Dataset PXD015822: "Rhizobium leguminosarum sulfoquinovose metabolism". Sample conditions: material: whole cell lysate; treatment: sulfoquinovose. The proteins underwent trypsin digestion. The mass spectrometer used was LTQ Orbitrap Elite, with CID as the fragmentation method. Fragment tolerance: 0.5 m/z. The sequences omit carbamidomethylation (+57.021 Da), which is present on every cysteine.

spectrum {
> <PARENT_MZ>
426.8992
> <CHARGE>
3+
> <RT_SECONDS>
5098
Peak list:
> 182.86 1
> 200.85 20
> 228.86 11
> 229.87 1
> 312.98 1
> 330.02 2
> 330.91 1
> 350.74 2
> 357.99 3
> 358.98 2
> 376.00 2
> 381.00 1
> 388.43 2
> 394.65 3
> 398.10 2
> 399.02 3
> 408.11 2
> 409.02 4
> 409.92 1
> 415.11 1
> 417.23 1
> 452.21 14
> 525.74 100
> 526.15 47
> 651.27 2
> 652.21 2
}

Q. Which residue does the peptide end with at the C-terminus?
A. Arginine (R).

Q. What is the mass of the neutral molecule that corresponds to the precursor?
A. It is 1277.676 Da, since (m/z − 1.00728) × 3 gives that value.

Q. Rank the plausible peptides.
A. {"DLFDAFLGKPR": "99%"}

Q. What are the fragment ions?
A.
200.85  y3++
228.86  b2 or y4++
394.65  y7++
452.21  y8++
525.74  y9++

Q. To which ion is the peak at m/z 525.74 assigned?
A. You are looking at y9++ at m/z 525.74, which corresponds to the last 9 residues (FDAFLGKPR), charge 2+.

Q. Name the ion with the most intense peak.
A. The identity of the m/z 525.74 peak is y9++: the last 9 residues (FDAFLGKPR), charge 2+.